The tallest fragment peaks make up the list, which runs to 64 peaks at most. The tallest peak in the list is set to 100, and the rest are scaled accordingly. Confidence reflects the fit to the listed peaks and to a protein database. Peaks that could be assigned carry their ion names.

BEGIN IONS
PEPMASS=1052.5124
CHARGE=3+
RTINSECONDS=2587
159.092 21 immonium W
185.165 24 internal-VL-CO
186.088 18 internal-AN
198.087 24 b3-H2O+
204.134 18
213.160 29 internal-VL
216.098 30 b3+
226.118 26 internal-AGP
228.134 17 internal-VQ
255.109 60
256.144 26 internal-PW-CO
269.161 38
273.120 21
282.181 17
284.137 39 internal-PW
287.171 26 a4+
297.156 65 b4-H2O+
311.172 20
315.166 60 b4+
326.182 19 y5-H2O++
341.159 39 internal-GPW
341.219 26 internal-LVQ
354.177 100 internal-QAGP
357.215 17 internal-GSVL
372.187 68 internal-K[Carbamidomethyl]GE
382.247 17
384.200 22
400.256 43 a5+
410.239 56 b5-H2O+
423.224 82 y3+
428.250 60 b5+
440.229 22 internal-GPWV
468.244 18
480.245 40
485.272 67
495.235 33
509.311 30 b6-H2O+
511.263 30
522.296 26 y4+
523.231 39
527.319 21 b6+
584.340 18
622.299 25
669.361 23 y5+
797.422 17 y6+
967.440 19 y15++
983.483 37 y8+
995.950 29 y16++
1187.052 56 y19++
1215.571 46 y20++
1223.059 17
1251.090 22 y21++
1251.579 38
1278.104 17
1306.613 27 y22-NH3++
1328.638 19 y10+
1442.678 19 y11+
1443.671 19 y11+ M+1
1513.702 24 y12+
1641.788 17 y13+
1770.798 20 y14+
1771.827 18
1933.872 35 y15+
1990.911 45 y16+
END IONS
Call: AGSVLVQAGPWVGYEQANC[Carbamidomethyl]K[Carbamidomethyl]GEQFVFEK (prob. 70%)
Neutral mass: 3154.515 Da

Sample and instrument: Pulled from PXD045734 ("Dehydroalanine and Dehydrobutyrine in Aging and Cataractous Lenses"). Species: Homo sapiens. Conditions of this sample: material: lens fiber cells; extract: urea-insoluble fraction. Proteolysis was carried out with trypsin. The instrument in this experiment was Q Exactive; ions were fragmented by HCD.